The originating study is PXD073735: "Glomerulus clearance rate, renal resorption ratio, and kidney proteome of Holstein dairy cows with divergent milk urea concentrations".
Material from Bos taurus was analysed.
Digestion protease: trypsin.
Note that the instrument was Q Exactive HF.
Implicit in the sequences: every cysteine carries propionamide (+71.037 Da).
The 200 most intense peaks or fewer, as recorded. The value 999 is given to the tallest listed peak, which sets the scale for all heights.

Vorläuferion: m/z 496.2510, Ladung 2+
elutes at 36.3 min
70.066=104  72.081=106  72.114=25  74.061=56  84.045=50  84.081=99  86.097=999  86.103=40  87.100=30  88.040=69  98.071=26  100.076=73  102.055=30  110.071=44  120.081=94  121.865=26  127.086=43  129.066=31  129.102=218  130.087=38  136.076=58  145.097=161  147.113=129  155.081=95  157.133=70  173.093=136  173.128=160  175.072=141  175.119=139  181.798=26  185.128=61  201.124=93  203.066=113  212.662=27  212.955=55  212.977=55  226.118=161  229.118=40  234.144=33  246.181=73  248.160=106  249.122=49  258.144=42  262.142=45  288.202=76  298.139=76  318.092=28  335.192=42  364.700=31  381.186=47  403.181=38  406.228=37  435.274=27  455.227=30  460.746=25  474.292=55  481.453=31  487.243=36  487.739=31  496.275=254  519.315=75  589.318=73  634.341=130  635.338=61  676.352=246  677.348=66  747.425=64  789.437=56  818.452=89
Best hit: DSLSDDIVK
Confidence in the match: 0.99
Calculated mass: 990.4870 Da | Error: +0.5 ppm | Intensity explained: 49% | Cleavages seen: 6 of 8 | Protein: Hydroxysteroid dehydrogenase-like protein 2 (HSDL2, A4FUZ6) | Taxon: Bos taurus | Order not shown by the fragments: D1-S2, D6-I7
Fragment annotation:
72.081,imm. V
84.081,imm. K-NH3
86.097,imm. L/I
87.100,imm. L/I iso1
88.040,a1+
129.102,y1-H2O+
130.087,y1-NH3+
147.113,y1+
173.128,int(SL-CO)
175.072,a2+
201.124,int(SL)
203.066,b2+
229.118,int(DI)
246.181,y2+
298.139,b3-H2O+
318.092,int(SDD)
403.181,b4+
474.292,y4+
487.243,p-H2O++
487.739,p-NH3++
589.318,y5+
676.352,y6+
789.437,y7+
Likely co-fragmented peptide: ATAIDIATSK (2+, m/z 495.78): b2+ 173.093, y2+ 234.144, y3+ 335.192, y4+ 406.228, y5+ 519.315, y6+ 634.341, y7+ 747.425